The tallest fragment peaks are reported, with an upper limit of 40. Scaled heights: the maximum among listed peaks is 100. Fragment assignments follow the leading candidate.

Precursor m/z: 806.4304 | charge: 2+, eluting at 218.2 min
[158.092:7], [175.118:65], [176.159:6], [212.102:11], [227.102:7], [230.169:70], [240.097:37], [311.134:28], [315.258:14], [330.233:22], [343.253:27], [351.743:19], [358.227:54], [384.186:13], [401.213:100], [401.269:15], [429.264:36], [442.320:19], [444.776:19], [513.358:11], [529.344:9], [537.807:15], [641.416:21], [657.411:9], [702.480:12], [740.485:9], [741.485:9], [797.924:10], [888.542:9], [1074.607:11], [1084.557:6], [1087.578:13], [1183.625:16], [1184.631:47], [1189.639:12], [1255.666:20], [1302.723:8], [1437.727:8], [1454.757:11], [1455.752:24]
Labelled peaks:
* 158.09 = y(1)-NH3
* 175.12 = y(1)
* 230.17 = cleaved tag
* 315.26 = a(1)
* 343.25 = b(1)
* 384.19 = y(3)-NH3
* 401.21 = y(3)
* 442.32 = b(2)
* 513.36 = b(3)
* 641.42 = b(4)
* 740.49 = b(5)
* 1437.73 = b(11)
Matches:
1. [+229.1629]-LVAQVP[+15.9949]NEDPER, 0.70
2. anything else, 0.30

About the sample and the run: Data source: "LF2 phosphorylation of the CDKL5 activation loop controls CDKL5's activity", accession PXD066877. Taxon: Chlamydomonas reinhardtii. Sample conditions: method: TMT 6-plex, Q Exactive Plus. Proteins were subjected to digestion with trypsin. Method used for fragmentation: HCD.